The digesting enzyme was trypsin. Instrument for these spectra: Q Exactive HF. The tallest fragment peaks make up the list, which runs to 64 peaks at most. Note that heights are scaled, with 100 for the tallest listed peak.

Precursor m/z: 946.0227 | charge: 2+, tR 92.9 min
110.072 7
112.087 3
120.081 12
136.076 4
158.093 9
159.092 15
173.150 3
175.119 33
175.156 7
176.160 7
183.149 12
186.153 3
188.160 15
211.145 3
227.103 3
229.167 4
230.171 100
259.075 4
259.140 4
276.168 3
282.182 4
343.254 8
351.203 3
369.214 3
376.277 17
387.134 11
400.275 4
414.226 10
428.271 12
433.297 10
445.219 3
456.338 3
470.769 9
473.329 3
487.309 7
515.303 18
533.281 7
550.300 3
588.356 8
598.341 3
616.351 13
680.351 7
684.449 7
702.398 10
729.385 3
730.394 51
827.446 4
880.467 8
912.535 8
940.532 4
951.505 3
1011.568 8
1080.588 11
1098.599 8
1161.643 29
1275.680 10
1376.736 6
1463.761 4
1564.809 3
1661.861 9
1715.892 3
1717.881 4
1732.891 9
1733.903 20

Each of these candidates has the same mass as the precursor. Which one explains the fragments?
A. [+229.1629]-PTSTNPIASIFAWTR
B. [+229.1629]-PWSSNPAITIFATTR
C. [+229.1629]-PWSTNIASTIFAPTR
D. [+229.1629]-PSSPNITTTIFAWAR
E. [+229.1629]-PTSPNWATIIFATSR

Option A: [+229.1629]-PTSTNPIASIFAWTR. b and y ion matches: 19 for A, 3 for B, 3 for C, 3 for D and 6 for E.

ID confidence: near certain
Interpreted peaks: 112.087 (imm(R-17)), 120.081 (imm(F)), 158.093 (y(1)-17), 159.092 (imm(W)), 175.119 (y(1)), 183.149 (internal-PI-28), 211.145 (internal-PI), 230.171 (intact tag), 259.140 (y(2)-17), 276.168 (y(2)), 282.182 (internal-PIA), 369.214 (internal-PIAS), 400.275 (a(2)), 428.271 (b(2)), 445.219 (y(3)-17), 487.309 (a(3)), 515.303 (b(3)), 533.281 (y(4)), 588.356 (a(4)), 598.341 (b(4)-18), 616.351 (b(4)), 680.351 (y(5)), 702.398 (a(5)), 730.394 (b(5)), 827.446 (b(6)), 880.467 (y(7)), 912.535 (a(7)), 940.532 (b(7)), 951.505 (y(8)), 1011.568 (b(8)), 1080.588 (b(9)-18), 1098.599 (b(9)), 1161.643 (y(10)), 1275.680 (y(11)), 1376.736 (y(12)), 1463.761 (y(13)), 1564.809 (y(14))